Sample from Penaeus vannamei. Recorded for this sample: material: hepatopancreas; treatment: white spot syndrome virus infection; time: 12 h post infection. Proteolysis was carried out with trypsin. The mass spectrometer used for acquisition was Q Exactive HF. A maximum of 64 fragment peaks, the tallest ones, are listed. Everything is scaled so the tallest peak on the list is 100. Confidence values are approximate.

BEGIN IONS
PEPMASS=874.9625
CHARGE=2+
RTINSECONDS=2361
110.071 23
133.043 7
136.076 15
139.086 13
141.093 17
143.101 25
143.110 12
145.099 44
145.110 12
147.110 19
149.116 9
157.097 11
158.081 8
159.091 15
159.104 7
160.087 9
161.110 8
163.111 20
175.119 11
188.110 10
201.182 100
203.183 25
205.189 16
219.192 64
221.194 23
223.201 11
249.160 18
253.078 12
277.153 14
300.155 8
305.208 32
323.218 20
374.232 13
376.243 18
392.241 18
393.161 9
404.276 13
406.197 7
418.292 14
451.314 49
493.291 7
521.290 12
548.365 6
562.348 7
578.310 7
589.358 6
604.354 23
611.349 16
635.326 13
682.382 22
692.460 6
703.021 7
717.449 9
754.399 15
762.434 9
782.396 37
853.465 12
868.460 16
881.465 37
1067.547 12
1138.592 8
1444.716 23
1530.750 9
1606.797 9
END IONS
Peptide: [iTRAQ8plex]-SEGGFVWAC[Carbamidomethyl]K[iTRAQ8plex]
Posterior probability: 0.99
Chemical formula: C65[13C]14H121N19[15N]2O21S
Monoisotopic mass: 1747.9177 Da
Source protein: isocitrate dehydrogenase (NADP(+)) (C7M84_010014, A0A3R7M382)
Protein's organism: Penaeus vannamei
Residues whose order the peaks leave open: none
Fragment assignments: y1 451.314, y2 611.349, y3 682.382, y4 868.460, b1 392.241, b2 521.290, b3 578.310, b4 635.326, b5 782.396, b6 881.465, b7 1067.547, b8 1138.592, a2 493.291, a5 754.399, a6 853.465, imm C(cam) 133.043, imm W 159.091